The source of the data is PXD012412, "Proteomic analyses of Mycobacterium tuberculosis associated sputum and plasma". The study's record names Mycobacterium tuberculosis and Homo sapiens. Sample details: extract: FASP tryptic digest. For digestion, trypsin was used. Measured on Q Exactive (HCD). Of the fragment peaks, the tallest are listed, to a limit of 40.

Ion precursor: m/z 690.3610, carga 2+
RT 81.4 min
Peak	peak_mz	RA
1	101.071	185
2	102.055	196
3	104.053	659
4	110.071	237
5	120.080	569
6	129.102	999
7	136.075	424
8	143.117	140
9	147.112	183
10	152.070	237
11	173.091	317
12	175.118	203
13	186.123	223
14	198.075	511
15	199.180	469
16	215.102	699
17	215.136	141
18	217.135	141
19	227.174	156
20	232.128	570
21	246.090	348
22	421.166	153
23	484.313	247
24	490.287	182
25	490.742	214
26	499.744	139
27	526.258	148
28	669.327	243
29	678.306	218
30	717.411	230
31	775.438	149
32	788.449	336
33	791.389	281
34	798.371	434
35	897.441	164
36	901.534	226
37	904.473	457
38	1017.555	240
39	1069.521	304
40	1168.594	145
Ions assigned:
232.128	y2
227.174	b2
484.313	b4
775.438	b6
904.473	b7
1017.555	b8
215.102	y2-NH3
199.180	a2
101.071	imm. Q
102.055	imm. E
104.053	imm. M
136.075	imm. Y
First choice: LLKEYQELMNV (confidence 0.99)
Modifications: none
Molecular formula: C62H102N14O19S
Calculated mass: 1378.7166 Da
Precursor mass error: -6.7 ppm
Matched intensity: 37%
Termini: one end was not made by the enzyme